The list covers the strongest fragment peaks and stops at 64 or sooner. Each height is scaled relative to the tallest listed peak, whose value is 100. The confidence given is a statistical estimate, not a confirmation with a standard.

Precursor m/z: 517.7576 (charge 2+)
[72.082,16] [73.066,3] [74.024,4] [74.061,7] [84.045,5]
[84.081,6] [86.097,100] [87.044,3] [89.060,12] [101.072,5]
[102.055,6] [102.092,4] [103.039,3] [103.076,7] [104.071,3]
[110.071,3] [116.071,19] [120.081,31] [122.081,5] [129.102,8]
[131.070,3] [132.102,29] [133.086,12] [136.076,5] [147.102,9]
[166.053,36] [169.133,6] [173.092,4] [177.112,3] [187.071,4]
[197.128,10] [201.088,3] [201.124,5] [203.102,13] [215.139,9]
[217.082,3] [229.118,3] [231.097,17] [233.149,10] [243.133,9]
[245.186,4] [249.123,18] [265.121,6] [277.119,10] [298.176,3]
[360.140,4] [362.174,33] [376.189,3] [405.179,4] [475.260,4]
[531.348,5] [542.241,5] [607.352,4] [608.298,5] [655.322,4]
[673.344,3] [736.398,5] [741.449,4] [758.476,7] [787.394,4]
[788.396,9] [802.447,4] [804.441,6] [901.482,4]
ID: TEESLLPVM[Oxidation]
Probability: 99%
Modified residues: oxidation on M9 | Error: +0.5 ppm | Source protein: G2/mitotic-specific cyclin-B1 (CCNB1, P14635) | Residues: 372-380 | Organism: Homo sapiens | Precursor neutral mass: 1033.501 Da
Ion assignments: 166.053 -> y1, 265.121 -> y2, 362.174 -> y3, 475.260 -> y4, 231.097 -> b2, 360.140 -> b3, 673.344 -> b6, 201.124 -> y2-CH4SO, 298.176 -> y3-CH4SO, 542.241 -> b5-H2O, 74.061 -> a1, 203.102 -> a2, 169.133 -> internal PV-CO, 197.128 -> internal PV, 217.082 -> internal ES, 72.082 -> imm V, 84.045 -> imm E-H2O, 86.097 -> imm L/I, 102.055 -> imm E

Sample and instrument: Species of origin: Homo sapiens. Sample preparation did not include digestion with a protease. The peptide ions were fragmented by HCD; the mass spectrometer was Q Exactive.